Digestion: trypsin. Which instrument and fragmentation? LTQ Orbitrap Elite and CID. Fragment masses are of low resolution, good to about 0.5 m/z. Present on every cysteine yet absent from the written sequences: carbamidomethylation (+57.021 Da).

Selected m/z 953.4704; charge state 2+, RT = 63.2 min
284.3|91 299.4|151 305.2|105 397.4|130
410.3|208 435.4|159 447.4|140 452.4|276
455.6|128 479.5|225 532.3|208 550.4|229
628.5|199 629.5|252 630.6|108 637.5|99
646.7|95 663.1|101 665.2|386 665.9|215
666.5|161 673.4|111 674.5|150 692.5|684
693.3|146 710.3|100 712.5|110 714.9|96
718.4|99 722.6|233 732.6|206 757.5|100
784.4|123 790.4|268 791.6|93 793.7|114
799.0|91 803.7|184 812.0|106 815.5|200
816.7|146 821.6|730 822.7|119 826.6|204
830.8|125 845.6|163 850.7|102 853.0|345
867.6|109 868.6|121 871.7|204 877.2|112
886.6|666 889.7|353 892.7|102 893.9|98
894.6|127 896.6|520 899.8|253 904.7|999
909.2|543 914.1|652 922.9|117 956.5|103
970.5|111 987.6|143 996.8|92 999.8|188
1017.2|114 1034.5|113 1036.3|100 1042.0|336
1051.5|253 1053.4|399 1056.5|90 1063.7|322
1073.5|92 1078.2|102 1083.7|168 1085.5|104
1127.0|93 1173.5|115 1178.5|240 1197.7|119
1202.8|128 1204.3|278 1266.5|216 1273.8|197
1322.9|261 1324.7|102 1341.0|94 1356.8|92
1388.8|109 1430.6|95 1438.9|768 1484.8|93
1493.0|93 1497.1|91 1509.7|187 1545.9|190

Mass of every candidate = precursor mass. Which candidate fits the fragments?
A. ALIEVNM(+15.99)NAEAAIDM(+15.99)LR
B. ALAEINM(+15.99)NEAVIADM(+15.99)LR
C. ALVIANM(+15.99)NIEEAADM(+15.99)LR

C, i.e. ALVIANM(+15.99)NIEEAADM(+15.99)LR. The matched b and y ions number 5 for A, 6 for B and 16 for C.

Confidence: confident
Fragment annotation:
b3: 284.3
b4: 397.4
y3: 435.4
y4: 550.4
y11(2+): 663.1
y6-H2O: 674.5
y6: 692.5
y6 iso1: 693.3
b7-NH3: 712.5
y14(2+): 812.0
y7: 821.6
y7 iso1: 822.7
b8-NH3: 826.6
b9: 956.5
y9: 1063.7
b11-NH3: 1197.7
y11: 1324.7
b13: 1356.8
y12: 1438.9
y13: 1509.7